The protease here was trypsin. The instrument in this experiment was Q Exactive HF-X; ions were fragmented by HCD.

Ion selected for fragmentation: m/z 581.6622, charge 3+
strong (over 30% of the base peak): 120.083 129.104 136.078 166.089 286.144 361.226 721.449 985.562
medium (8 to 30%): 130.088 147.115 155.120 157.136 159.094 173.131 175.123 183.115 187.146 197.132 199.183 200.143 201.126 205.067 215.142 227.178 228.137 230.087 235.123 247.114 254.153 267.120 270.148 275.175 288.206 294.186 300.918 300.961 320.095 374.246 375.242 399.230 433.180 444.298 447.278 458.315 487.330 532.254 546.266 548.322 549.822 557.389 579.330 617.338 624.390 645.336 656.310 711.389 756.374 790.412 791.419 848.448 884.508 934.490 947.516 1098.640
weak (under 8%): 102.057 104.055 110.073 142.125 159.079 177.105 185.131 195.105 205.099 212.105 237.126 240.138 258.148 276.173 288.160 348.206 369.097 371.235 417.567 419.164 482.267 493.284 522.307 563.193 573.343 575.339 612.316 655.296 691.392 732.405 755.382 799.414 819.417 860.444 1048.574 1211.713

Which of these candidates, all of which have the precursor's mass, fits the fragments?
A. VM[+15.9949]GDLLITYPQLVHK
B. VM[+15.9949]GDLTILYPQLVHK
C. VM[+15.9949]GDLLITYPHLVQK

Answer: C (VM[+15.9949]GDLLITYPHLVQK).

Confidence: 99%
Peak annotations: 104.055 -> imm(M); 110.073 -> imm(H); 129.104 -> y1-H2O; 130.088 -> y1-NH3; 136.078 -> imm(Y); 147.115 -> y1; 183.115 -> b2-CH4SO; 240.138 -> b3-CH4SO; 247.114 -> b2; 258.148 -> y2-NH3; 275.175 -> y2; 286.144 -> int(GDL); 320.095 -> int(M[+15.9949]GD); 348.206 -> int(PHL); 361.226 -> y6²⁺; 374.246 -> y3; 399.230 -> int(GDLL); 419.164 -> b4; 433.180 -> int(M[+15.9949]GDL); 447.278 -> int(PHLV); 487.330 -> y4; 493.284 -> y8²⁺; 532.254 -> b5; 549.822 -> y9²⁺; 575.339 -> int(PHLVQ); 617.338 -> a6; 624.390 -> y5; 645.336 -> b6; 721.449 -> y6; 884.508 -> y7; 985.562 -> y8; 1098.640 -> y9